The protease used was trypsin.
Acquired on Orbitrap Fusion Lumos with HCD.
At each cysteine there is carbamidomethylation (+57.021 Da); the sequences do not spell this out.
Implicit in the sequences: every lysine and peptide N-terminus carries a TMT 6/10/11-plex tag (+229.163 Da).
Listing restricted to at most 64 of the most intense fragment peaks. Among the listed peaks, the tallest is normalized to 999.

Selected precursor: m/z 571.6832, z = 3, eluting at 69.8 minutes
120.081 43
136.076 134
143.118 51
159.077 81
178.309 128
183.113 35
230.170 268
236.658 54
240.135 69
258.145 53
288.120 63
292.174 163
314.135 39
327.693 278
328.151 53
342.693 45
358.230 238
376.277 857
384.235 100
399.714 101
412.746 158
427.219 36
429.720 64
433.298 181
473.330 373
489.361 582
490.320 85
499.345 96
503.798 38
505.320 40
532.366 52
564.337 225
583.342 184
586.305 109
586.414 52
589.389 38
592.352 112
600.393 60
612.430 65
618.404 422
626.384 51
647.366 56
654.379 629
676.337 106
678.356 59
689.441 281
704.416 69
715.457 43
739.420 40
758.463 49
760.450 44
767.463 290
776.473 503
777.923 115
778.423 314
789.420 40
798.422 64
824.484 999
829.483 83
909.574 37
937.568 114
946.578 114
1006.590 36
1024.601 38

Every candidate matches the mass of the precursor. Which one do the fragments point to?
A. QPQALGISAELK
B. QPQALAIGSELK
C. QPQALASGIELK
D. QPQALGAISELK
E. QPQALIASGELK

QPQALGISAELK, listed as A. Series b and y, matched ions: 13 for A, 8 for B, 8 for C, 9 for D and 8 for E.

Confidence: confident
Fragment matches: {"internal SA": 159.077, "tag ion": 230.170, "internal GIS-H2O": 240.135, "internal GIS": 258.145, "internal SAE": 288.120, "b1": 358.230, "y1": 376.277, "y2": 489.361, "b3": 583.342, "y3-H2O": 600.393, "y3": 618.404, "a4": 626.384, "b4": 654.379, "y4": 689.441, "y5-H2O": 758.463, "b5": 767.463, "y5": 776.473, "b6": 824.484, "a7": 909.574, "b7": 937.568, "y7": 946.578, "b8-H2O": 1006.590, "b8": 1024.601}